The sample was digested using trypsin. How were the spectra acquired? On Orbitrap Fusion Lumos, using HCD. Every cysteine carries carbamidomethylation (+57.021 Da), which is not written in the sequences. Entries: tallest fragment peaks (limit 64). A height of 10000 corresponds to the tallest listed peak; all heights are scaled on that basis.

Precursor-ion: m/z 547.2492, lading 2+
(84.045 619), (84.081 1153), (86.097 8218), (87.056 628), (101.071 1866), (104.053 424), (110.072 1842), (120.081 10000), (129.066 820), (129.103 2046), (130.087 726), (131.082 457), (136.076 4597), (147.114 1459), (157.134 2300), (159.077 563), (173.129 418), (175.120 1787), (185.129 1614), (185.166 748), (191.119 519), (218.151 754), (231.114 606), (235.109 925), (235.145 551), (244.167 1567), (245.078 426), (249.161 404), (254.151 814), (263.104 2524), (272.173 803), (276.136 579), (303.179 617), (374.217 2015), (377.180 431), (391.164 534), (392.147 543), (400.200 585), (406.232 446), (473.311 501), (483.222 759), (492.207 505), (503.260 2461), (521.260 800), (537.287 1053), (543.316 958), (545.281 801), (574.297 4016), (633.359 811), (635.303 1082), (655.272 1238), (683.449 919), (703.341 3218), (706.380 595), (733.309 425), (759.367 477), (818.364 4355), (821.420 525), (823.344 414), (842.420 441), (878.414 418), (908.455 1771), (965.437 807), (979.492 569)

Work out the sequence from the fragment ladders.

Precursor at m/z 547.2492 and 2+, hence neutral mass 1092.484 Da.

y series, read from the C-terminus, beginning at water plus a proton (19.018):
y1 175.120: +156.102 = R
y2 303.179: +128.059 = Q
y3 374.217: +71.038 = A
y4 503.260: +129.043 = E
y5 574.297: +71.037 = A
y6 703.341: +129.044 = E
y7 818.364: +115.023 = D
y8 965.437: +147.073 = F
MH+ minus the last y ion: 128.05 = maybe Q, or A + G; order not shown

Reading from the N-terminal end, the b series starts at a proton (1.007):
b? 129.066: +128.059 = maybe Q, or A + G; order not shown
b? 276.136: +147.070 = F
b? 391.164: +115.028 = D

Result: <gap 128.059>FDEAEAQR, incomplete where a mass is shown.

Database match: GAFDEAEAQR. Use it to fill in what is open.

GA weighs 128.059, for the gap of 128.059.
Peptide mass: 1092.484 Da (calculated).

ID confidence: 99%
Ion assignments: 84.045 [E-H2O immonium] | 101.071 [a2] | 120.081 [F immonium] | 129.066 [b2] | 175.120 [y1] | 276.136 [b3] | 303.179 [y2] | 374.217 [y3] | 391.164 [b4] | 392.147 [int FDE] | 483.222 [y8^2+] | 503.260 [y4] | 574.297 [y5] | 703.341 [y6] | 818.364 [y7] | 965.437 [y8]